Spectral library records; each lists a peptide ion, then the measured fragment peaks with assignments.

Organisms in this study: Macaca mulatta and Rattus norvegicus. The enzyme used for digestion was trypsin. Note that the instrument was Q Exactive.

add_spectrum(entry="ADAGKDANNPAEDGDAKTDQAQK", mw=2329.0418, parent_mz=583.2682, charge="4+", peakList={169.098: (13, "int PA"), 173.092: 15, 173.129: 18, 175.118: 22, 186.124: (20, "int GK"), 187.071: (62, "b2"), 200.139: (13, "int AK"), 204.134: 28, 226.118: 25, 244.129: (22, "int KD"), 258.145: (27, "y2-NH3"), 266.150: 19, 270.145: 18, 298.139: (14, "int PAE"), 315.167: (16, "int KDA"), 341.218: 17, 445.240: (29, "y8(2+)"), 474.268: (25, "y4"), 529.300: 22, 531.267: (26, "y10(2+)"), 535.276: 23, 574.295: 15, 574.801: 100, 588.781: (25, "y11(2+)"), 620.305: 14, 653.297: (25, "y12(2+)"), 671.307: 27, 675.335: 17, 688.826: (15, "y13(2+)"), 690.342: (56, "y6"), 697.387: 66, 737.347: (43, "y14(2+)"), 743.340: (20, "b8"), 818.440: (16, "y7"), 840.359: (18, "b9-NH3"), 857.376: (26, "b9"), 889.476: (22, "y8"), 995.401: 15, 1061.526: (18, "y10"), 1176.553: (16, "y11")})
Est. probability: 0.99

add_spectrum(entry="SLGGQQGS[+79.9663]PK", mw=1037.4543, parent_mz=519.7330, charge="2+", peakList={72.081: 3, 84.045: (5, "immonium Q-NH3"), 84.081: (12, "immonium K-NH3"), 86.097: (17, "immonium L/I"), 87.056: 5, 101.071: (3, "immonium Q"), 102.055: 3, 112.051: 20, 129.102: (27, "y1-H2O"), 136.061: 18, 147.113: (3, "y1"), 152.056: 15, 167.055: 3, 173.128: (100, "a2"), 175.119: 5, 200.139: 6, 201.123: (18, "b2"), 204.134: 4, 224.102: 4, 244.164: (8, "y2"), 258.144: (3, "b3"), 299.061: 10, 370.208: (8, "y4-H3PO4"), 391.194: 3, 428.033: 3, 461.252: 6, 461.748: 3, 468.184: (3, "y4"), 470.245: 4, 470.757: 6, 476.229: 3, 497.209: 3, 579.212: (3, "y5-NH3"), 602.320: 3, 672.352: 4, 683.343: (3, "y7-H3PO4"), 740.365: (33, "y8-H3PO4"), 758.377: 3, 781.321: (4, "y7"), 838.341: (31, "y8")})
Est. probability: 0.99

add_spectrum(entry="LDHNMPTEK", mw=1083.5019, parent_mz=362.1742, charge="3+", peakList={84.045: (8, "immonium E-H2O"), 84.081: (64, "immonium K-NH3"), 86.097: (44, "immonium L/I"), 87.056: (5, "immonium N"), 102.055: (11, "immonium E"), 104.053: (26, "immonium M"), 110.071: (20, "immonium H"), 120.081: 31, 129.102: (100, "y1-H2O"), 130.086: (18, "y1-NH3"), 147.112: (29, "y1"), 173.092: 12, 175.118: 18, 183.148: 8, 186.123: 14, 201.123: (16, "a2"), 211.143: 5, 221.127: 6, 240.133: 9, 243.649: 7, 252.108: 6, 253.092: 8, 258.144: (17, "y2-H2O"), 259.620: 9, 268.134: 14, 274.187: 6, 276.155: (13, "y2"), 301.150: 7, 345.222: 6, 366.177: (6, "b3"), 367.136: (6, "int DHN"), 377.204: (9, "y3"), 387.186: 5, 459.245: 6, 474.256: (16, "y4"), 480.218: (11, "b4"), 480.283: 8, 486.291: 17, 522.266: 12, 671.405: 7})
Est. probability: 0.99

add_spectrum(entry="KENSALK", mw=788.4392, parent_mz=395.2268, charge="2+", peakList={70.066: 16, 72.081: 13, 74.060: 7, 84.045: (6, "immonium E-H2O"), 84.081: (100, "immonium K-NH3"), 86.097: (23, "immonium L/I"), 87.056: (7, "immonium N"), 101.071: 5, 101.108: (3, "a1"), 110.071: 5, 115.050: 9, 129.102: (75, "y1-H2O"), 130.086: (25, "y1-NH3"), 147.113: (33, "y1"), 171.112: 3, 172.071: 5, 175.119: 13, 186.087: 5, 186.123: 8, 187.144: 38, 189.087: 10, 215.138: 7, 260.196: (7, "y2"), 332.229: 6, 355.643: 10, 364.650: 11, 386.171: 3, 386.220: (3, "p-H2O(2+)"), 386.663: 9, 386.713: (16, "p-NH3(2+)"), 391.192: 24, 490.261: 18, 532.307: (6, "y5"), 561.301: 10, 574.360: 4, 576.296: 14, 590.312: 3, 618.320: 5, 643.337: (6, "b6"), 661.352: (15, "y6")})
Est. probability: 0.90